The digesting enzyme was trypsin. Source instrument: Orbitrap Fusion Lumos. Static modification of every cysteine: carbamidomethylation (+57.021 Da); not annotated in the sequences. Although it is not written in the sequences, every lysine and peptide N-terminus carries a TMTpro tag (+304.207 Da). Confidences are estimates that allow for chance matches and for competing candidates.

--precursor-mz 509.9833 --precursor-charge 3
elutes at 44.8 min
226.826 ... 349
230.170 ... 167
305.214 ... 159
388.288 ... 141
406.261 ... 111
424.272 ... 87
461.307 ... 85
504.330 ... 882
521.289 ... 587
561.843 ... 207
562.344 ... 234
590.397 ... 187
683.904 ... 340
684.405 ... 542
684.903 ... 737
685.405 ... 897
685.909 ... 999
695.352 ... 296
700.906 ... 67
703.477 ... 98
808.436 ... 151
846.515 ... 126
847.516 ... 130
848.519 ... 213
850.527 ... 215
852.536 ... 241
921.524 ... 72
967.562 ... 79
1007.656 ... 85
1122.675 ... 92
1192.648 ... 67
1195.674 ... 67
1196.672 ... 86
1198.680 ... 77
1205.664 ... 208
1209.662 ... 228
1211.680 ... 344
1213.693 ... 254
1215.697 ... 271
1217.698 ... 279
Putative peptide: TDRMLRK
Est. probability: 0.80
Interpreted peaks: whole tag 305.214 | b1 406.261 | y5^2 504.330 | b2 521.289 | y6^2 561.843 | y6^2 isotope 562.344 | y2-NH3 590.397 | y3-NH3 703.477 | b4 808.436 | b5 921.524 | y5 1007.656 | y6 1122.675